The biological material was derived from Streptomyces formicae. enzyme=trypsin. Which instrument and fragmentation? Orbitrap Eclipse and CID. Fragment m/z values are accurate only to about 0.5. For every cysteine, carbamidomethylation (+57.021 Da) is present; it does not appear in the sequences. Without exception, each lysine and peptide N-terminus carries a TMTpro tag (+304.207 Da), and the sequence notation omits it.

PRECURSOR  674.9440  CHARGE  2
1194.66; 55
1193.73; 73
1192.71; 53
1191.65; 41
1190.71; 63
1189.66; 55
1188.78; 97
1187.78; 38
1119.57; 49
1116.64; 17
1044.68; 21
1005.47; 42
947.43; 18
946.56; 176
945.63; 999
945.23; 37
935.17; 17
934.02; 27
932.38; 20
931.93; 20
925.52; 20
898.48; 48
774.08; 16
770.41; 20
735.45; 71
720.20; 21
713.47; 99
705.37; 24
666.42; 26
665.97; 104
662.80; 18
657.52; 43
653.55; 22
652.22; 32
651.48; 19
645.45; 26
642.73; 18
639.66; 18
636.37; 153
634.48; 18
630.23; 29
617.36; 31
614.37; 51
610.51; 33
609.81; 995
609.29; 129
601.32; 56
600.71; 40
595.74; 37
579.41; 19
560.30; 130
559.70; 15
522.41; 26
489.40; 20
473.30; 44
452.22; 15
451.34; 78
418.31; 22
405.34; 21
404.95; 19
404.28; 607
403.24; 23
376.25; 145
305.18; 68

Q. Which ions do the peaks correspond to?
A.
m/z 451.34: y1 +K
m/z 522.41: y2 +A
m/z 579.41: y3 +G
m/z 636.37: y4 +G
m/z 735.45: y5 +V
m/z 945.63: y7 +PL
m/z 404.28: b1 +V
m/z 614.37: b3 +PL
m/z 713.47: b4 +V
m/z 770.41: b5 +G
m/z 898.48: b7 +GA
m/z 376.25: a1
m/z 665.97: p-H2O²⁺
m/z 452.22: y1+i
m/z 946.56: y7+i

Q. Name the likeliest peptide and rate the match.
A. VPLVGGAK
Confidence: 99%

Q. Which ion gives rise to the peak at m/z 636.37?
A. m/z 636.37 is y4: the last 4 residues (GGAK), charge 1+.

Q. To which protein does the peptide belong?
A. Xaa-Pro dipeptidyl-peptidase C-terminal domain-containing protein (KY5_7108, A0A291QKT7), residues 623 to 630.

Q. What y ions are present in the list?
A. y1, y2, y3, y4, y5 and y7.

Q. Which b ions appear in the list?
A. b1, b3, b4, b5 and b7.